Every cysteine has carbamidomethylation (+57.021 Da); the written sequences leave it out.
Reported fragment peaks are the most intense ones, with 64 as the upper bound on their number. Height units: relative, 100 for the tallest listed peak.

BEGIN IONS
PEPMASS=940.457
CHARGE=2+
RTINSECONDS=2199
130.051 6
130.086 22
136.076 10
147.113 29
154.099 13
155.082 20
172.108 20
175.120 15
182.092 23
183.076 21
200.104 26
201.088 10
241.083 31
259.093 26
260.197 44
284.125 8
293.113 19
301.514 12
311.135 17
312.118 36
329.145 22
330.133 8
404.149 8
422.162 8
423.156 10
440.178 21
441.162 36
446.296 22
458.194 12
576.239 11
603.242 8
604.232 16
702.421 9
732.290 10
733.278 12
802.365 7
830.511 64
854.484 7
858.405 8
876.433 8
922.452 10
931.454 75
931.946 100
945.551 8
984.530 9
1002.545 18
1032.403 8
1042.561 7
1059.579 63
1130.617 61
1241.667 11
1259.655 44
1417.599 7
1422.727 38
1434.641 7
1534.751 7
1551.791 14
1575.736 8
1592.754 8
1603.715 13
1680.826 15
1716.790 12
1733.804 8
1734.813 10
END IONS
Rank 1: QAEEYEAGGDLRDSVLK [0.99]
Modified residues: none; Molecular formula: C79H126N22O31; Theoretical neutral mass: 1878.8959 Da; Explained intensity: 87%; Cleavages seen: 13 of 16; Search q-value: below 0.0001; Organism: Streptomyces peucetius; Observed mass: 1878.899 Da; Residues whose order the peaks leave open: L11-D13, S14-V15
Fragment ions:
147.11 y1
260.20 y2
446.30 y4
830.51 y7
945.55 y8
1002.55 y9
1059.58 y10
1130.62 y11
1259.66 y12
1422.73 y13
1551.79 y14
1680.83 y15
876.43 y16 2+
200.10 b2
329.15 b3
458.19 b4
1434.64 b13
1733.80 b16
130.09 y1-NH3
984.53 y9-H2O
1042.56 y10-NH3
1241.67 y12-H2O
1534.75 y14-NH3
1734.81 y16-NH3
182.09 b2-H2O
183.08 b2-NH3
311.14 b3-H2O
312.12 b3-NH3
440.18 b4-H2O
441.16 b4-NH3
603.24 b5-H2O
604.23 b5-NH3
732.29 b6-H2O
733.28 b6-NH3
1032.40 b10-H2O
1417.60 b13-NH3
1603.72 b15-NH3
1716.79 b16-NH3
858.41 b16-H2O 2+
172.11 a2
931.45 parent-H2O 2+
931.95 parent-NH3 2+
201.09 int. AE
241.08 int. EE-H2O
259.09 int. EE
293.11 int. EY
330.13 int. AEE
136.08 Y immonium

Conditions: The sample originates from Streptomyces peucetius subsp. caesius. The proteins were cleaved with trypsin. Instrument: Q Exactive HF, HCD.